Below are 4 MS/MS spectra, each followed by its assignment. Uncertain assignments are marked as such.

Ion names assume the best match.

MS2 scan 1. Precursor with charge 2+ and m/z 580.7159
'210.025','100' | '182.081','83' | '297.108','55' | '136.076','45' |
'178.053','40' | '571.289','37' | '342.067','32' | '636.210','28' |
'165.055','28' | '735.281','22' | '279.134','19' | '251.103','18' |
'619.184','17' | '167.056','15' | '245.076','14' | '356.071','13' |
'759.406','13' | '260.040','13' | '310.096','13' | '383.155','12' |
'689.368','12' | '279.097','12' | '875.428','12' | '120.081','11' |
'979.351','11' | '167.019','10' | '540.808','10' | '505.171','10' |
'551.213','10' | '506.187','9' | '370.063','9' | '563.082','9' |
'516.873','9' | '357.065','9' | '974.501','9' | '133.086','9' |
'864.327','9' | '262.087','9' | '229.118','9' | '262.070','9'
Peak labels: imm. Y 136.076, y1 182.081, b2 262.087, y2-H2O 279.097, y2 297.108, b4 505.171, b5-NH3 619.184, b5 636.210, b6 735.281, b7 864.327, b8 979.351
First choice: NM(+15.99)QDMVEDY
Confidence: 0.98

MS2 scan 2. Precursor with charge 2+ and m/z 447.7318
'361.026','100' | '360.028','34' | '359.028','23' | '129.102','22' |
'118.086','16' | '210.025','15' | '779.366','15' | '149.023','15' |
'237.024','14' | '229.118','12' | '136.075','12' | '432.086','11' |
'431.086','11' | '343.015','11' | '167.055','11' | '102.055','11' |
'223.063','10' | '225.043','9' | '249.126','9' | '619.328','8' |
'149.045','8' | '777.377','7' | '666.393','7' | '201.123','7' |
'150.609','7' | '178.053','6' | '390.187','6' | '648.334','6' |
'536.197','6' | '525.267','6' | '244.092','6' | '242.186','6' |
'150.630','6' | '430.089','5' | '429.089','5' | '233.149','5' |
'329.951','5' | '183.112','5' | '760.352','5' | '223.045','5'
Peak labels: imm. E 102.055, y1 118.086, imm. Y 136.075, y2-H2O 229.118, b2 242.186, b5 648.334, b6-NH3 760.352, b6 777.377
First choice: LKYENEV
Confidence: 0.55
Not ruled out: other 0.45

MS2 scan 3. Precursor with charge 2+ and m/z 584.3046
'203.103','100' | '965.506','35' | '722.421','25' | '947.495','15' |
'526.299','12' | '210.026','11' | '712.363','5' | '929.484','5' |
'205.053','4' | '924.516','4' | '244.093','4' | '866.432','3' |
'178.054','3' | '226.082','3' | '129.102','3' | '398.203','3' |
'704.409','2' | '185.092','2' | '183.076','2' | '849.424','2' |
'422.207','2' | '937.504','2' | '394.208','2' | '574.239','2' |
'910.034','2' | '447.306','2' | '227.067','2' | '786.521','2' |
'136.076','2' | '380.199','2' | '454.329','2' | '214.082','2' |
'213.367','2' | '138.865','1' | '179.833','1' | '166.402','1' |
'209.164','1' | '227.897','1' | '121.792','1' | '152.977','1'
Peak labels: y2-H2O 185.092, y2 203.103, b2-H2O 226.082, b2-NH3 227.067, b2 244.093, b4-H2O 422.207, b7 712.363, b9 866.432, y10 924.516, b10-H2O 947.495, b10 965.506
First choice: ENPVKGSPGVPS
Confidence: 0.75
Not ruled out: other 0.25

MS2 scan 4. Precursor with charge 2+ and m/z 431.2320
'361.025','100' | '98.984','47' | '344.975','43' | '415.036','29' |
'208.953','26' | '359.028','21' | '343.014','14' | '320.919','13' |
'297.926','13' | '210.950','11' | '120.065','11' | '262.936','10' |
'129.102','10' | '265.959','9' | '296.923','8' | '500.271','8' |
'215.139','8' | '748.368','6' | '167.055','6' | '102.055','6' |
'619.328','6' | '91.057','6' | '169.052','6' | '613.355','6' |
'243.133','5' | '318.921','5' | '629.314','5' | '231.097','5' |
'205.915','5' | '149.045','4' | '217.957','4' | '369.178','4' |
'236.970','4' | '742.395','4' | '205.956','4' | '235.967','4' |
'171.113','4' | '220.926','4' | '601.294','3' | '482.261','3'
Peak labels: y1-H2O 102.055, y1 120.065, a2 215.139, y2-H2O 231.097, b2 243.133, b4-H2O 482.261, b4 500.271, b5 613.355, y5 619.328, b6 742.395, y6 748.368
First choice: LEKEIET
Confidence: 0.85
Not ruled out: other 0.15

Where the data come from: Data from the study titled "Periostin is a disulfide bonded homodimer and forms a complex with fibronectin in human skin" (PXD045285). The sample was sourced from Homo sapiens. The study characterises the protein periostin in human skin and in dermal and pulmonary fibroblasts in vitro. It asks whether periostin forms disulfide-bonded complexes. Gel bands from non-reduced gels were digested and analysed by LC-MS/MS, showing a periostin homodimer and a periostin–fibronectin complex. Proteolytic enzyme: trypsin. Setup: Orbitrap Eclipse, HCD.